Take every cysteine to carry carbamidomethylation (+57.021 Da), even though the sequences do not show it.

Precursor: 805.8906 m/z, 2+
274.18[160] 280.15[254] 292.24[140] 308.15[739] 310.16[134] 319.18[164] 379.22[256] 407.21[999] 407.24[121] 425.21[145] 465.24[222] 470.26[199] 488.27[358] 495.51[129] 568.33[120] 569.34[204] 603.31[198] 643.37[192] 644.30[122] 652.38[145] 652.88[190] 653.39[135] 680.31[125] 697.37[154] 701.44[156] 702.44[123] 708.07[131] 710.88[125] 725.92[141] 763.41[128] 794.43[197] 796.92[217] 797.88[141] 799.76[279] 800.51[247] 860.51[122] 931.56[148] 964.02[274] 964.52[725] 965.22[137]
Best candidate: CFVGSEMVNWLIR, firm, 99%
Mods: only the fixed ones | Chemical formula: C72H111N19O19S2 | Error: -4.9 ppm | Precursor neutral mass: 1609.767 Da
Peak assignments: a2 = 280.15, b2 = 308.15, a3 = 379.22, b3 = 407.21, y4-18 = 569.34, y11(2+) or a6 = 652.38, b6 = 680.31, y5 = 701.44, y12(2+) = 725.92, p-18(2+) = 796.92, y6 = 800.51, y7 = 931.56

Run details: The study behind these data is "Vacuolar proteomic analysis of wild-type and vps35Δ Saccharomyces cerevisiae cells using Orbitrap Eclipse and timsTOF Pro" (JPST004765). Sample: Saccharomyces cerevisiae. Label-free proteomics of vacuoles isolated from wild-type and vps35Δ (retromer-deficient) Saccharomyces cerevisiae BY4741 cells harvested at stationary phase. The aim is to identify retromer cargoes that accumulate on vacuoles when retromer fails and that promote vacuolar membrane curvature linked to lipid droplet degradation. The sample: strain: BY4741; material: isolated vacuoles; genotype: vps35 deletion; time: stationary phase. Digestion: trypsin. Low-resolution MS/MS; allow 0.5 m/z on fragment masses.